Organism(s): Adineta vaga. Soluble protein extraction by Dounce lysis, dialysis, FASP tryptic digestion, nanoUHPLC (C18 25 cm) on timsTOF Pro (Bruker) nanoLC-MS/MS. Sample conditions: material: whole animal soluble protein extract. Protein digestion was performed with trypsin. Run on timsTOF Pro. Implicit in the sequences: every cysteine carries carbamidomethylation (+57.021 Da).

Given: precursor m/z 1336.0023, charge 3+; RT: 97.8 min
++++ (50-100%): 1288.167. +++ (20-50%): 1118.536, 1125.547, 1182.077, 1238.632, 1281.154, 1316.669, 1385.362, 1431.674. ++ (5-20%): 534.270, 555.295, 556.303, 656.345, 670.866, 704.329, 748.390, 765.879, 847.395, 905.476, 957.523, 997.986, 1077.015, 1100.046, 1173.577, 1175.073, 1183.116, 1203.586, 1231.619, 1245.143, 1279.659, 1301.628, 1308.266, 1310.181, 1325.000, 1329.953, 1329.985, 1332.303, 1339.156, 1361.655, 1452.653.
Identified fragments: y5 = 555.295, y7 = 847.395, y13 = 1431.674, y14^2 = 765.879, b21^2 = 1125.547, b22^2 = 1182.077, b23^2 = 1238.632, b24^2 = 1288.167, b25^2 = 1316.669, b22-NH3^2 = 1173.577, b24-NH3^2 = 1279.659, p-H2O^3 = 1329.985
Sequence: HPVEGISAGLIDESNPYAWNVILVGPTDTLYEGGFFK
Posterior probability: 60%
Observed mass: 4004.985 Da